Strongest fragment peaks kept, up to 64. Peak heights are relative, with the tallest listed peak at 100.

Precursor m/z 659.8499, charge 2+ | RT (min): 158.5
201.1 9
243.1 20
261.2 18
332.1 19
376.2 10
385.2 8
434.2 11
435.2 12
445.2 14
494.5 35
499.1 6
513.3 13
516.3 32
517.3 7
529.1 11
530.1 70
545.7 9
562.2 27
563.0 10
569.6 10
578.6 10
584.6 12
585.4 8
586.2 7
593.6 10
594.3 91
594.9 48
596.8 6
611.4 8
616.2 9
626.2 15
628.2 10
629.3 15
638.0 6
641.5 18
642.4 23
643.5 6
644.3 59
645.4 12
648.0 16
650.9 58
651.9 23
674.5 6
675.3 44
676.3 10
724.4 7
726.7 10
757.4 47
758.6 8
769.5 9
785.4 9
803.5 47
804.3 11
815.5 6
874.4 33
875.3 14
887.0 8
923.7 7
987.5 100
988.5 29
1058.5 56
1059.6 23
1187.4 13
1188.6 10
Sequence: LM(ox)DSVIQALAEL (99%)
PTMs: oxidation on M2; Calculated mass: 1317.6850 Da; Mass error: +0.2 ppm; Bonds covered: 6 of 11; Protein match: N-acetylmuramoyl-L-alanine amidase (PGLYRP2, Q96PD5); Location: 26-37; Organism: Homo sapiens; Residues the ladder does not order: L1-D3, S4-V5, A10-L12
Fragment ions:
201.1 9 ?
243.1 20 b2-H2O+
261.2 18 y2+ or b2+
332.1 19 y3+
376.2 10 b3+
385.2 8 ?
434.2 11 ?
435.2 12 a4+
445.2 14 y4+
494.5 35 ?
499.1 6 ?
513.3 13 ?
516.3 32 y5+
517.3 7 y5+ isotope
529.1 11 ?
530.1 70 ?
545.7 9 ?
562.2 27 b5+
563.0 10 b5+ isotope
569.6 10 ?
578.6 10 ?
584.6 12 ?
585.4 8 ?
586.2 7 ?
593.6 10 ?
594.3 91 ?
594.9 48 ?
596.8 6 ?
611.4 8 ?
616.2 9 ?
626.2 15 ?
628.2 10 ?
629.3 15 ?
638.0 6 ?
641.5 18 ?
642.4 23 ?
643.5 6 ?
644.3 59 y6+
645.4 12 y6+ isotope
648.0 16 ?
650.9 58 p-H2O++
651.9 23 ?
674.5 6 ?
675.3 44 b6+
676.3 10 b6+ isotope
724.4 7 ?
726.7 10 ?
757.4 47 y7+
758.6 8 ?
769.5 9 ?
785.4 9 b7-H2O+
803.5 47 b7+
804.3 11 b7+ isotope
815.5 6 ?
874.4 33 b8+
875.3 14 b8+ isotope
887.0 8 ?
923.7 7 ?
987.5 100 b9+
988.5 29 b9+ isotope
1058.5 56 y10+ or b10+
1059.6 23 ?
1187.4 13 ?
1188.6 10 ?

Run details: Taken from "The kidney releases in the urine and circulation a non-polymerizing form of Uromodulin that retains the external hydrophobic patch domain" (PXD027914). Organism: Homo sapiens. Proteolytic enzyme: chymotrypsin. Precursor fragmentation: CID. MS2 resolution: low (0.5 m/z tolerance).